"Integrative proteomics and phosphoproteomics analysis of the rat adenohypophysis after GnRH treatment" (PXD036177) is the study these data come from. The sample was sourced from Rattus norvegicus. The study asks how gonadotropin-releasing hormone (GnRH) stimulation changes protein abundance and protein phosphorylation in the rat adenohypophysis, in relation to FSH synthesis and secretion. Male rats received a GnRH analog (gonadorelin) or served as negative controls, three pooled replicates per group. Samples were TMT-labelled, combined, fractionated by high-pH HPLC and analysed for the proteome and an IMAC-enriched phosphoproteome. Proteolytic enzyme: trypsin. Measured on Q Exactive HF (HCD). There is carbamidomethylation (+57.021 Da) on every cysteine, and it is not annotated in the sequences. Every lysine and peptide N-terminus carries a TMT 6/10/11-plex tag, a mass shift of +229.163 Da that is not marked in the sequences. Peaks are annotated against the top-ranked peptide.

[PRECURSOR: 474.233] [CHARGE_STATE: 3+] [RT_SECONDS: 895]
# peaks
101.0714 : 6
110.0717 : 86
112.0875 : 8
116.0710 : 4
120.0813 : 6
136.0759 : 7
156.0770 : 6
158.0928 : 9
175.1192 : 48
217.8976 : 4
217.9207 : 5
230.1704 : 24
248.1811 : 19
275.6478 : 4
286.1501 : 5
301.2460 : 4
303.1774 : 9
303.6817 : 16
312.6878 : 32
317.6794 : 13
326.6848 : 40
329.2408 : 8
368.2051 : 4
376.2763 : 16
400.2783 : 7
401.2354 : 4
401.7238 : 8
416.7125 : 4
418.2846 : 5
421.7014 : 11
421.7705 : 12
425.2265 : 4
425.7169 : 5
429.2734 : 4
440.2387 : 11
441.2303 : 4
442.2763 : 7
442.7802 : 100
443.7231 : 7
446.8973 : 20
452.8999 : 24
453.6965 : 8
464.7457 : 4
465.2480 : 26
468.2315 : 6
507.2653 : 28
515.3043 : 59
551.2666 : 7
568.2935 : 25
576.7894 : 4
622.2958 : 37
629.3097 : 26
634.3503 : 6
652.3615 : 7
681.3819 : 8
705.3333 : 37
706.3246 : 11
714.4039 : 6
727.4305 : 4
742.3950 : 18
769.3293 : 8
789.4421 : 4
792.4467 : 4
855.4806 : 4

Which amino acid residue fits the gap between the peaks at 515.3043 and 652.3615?
The step is 137.0572; histidine (H) has residue mass 137.0589 and matches it.

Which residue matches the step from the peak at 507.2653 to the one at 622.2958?
The gap comes to 115.0305. The residue that fits is aspartate (D), residue mass 115.0269.

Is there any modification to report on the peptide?
Yes. The peptide carries the following: deamidation on N3 and oxidation on M5.

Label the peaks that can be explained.
imm(H) at 110.07 | b3 at 515.30 | y1 at 175.12 | b4^2 at 326.68 | y5 at 622.30 | y6-CH4SO at 705.33 | y4 at 507.27 | cleaved tag at 230.17 | p-CH4SO^3 at 452.90 | b4-H2O^2 at 317.68 | y7-CH4SO^2 at 421.70 | y1-NH3 at 158.09 | y2 at 303.18 | imm(R-NH3) at 112.09 | y6 at 769.33 | y7^2 at 453.70 | b1 at 329.24 | b2 at 400.28 | b4 at 652.36 | imm(Q) at 101.07 | b4-H2O at 634.35 | p-H2O^3 at 468.23 | imm(F) at 120.08 | y2-NH3 at 286.15 | a1 at 301.25

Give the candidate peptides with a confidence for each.
VAN[Deamidated]HM[Oxidation]DGFQR
ID confidence: 99%
Other contenders: n/a

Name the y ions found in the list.
y1, y2, y4, y5, y6 and y7.

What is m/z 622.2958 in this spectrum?
m/z 622.2958 is assigned as y5, that is, the last 5 residues (DGFQR), charge 1+.

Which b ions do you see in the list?
b1, b2, b3 and b4.

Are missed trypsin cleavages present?
Zero missed sites.